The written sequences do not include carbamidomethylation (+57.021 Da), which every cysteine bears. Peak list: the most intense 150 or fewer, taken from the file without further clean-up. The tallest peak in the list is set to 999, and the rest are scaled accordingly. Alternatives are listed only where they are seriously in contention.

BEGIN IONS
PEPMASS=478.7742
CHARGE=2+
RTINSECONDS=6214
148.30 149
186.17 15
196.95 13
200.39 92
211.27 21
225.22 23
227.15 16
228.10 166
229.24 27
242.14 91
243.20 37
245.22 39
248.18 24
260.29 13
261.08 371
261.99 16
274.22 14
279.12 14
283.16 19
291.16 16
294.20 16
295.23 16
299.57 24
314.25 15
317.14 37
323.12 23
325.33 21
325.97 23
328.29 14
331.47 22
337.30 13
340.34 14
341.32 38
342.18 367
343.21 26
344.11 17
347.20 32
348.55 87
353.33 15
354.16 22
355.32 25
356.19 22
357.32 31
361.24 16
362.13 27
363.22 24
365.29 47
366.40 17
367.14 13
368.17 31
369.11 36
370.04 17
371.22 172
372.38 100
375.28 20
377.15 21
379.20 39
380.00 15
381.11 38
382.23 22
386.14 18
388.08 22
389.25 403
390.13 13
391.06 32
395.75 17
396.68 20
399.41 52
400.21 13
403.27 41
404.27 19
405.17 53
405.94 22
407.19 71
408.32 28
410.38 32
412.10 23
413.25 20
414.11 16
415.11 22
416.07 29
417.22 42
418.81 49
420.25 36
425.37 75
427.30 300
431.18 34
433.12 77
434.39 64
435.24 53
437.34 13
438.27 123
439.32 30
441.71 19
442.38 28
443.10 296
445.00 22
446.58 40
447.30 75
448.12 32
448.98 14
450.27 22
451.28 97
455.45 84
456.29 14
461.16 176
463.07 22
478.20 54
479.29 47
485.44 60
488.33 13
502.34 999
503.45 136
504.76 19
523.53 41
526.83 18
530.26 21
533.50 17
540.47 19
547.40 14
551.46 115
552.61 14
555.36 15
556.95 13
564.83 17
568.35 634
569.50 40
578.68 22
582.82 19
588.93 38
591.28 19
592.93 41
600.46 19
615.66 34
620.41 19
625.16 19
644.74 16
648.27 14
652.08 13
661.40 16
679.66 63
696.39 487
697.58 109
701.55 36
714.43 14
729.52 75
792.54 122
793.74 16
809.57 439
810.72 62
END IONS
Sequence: NINIIQLE (very high)
Mods: none
Chemical formula: C42H73N11O14
Protein match: Probable UTP--glucose-1-phosphate uridylyltransferase (fyu1, P78811)
Location: 360-367
Matched peaks: y2 (261.08), y3 (389.25), y4 (502.34), y6 (729.52), b2 (228.10), b3 (342.18), b5 (568.35), b6 (696.39), b7 (809.57), y3-H2O (371.22), b4-NH3 (438.27), b7-NH3 (792.54), y3 13C (390.13), b4-NH3 13C (439.32), y4 13C (503.45), b5 13C (569.50), b6 13C (697.58), b7 13C (810.72)

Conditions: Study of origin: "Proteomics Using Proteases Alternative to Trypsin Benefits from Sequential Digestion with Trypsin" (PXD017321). This sample is of Schizosaccharomyces pombe OY26 origin. Sample conditions: strain: oy26; material: whole cell lysate; extract: in-gel digest with GluC. Digestion: Glu-C. Mass spectrometer: LTQ Orbitrap Elite. Fragmentation method: CID. Fragment tolerance: 0.5 m/z.